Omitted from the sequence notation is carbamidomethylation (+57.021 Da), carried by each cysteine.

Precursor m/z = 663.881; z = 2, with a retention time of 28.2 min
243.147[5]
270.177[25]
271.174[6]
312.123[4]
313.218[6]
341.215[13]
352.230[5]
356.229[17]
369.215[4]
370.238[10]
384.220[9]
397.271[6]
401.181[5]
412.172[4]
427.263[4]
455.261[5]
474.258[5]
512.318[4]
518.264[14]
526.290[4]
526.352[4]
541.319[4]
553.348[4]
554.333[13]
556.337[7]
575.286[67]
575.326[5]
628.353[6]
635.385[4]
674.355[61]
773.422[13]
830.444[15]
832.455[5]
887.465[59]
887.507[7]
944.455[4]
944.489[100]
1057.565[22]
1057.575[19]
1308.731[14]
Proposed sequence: VAVLGGGVVGSNAAR
P(correct): 99%
PTMs: none; Monoisotopic mass: 1325.7415 Da; Source protein: Alanine dehydrogenase (CCNA_03689, A0A0H3CC84)
What each peak is: 944.489 y(11), 575.286 y(6), 674.355 y(7), 887.465 y(10), 270.177 b(3), 1057.575 y(12), 830.444 y(9), 518.264 y(5), 341.215 int. AVLG, 773.422 y(8), 554.333 b(7), 635.385 b(8)-18

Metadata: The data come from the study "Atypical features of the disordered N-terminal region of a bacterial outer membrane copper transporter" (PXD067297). The sample was prepared from Caulobacter vibrioides NA1000. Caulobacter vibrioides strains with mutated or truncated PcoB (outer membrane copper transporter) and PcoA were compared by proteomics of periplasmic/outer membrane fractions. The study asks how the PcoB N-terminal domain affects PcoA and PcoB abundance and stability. Sample conditions: strain: NA1000; medium: PYE. The protease used was trypsin. Note that the instrument was timsTOF Pro.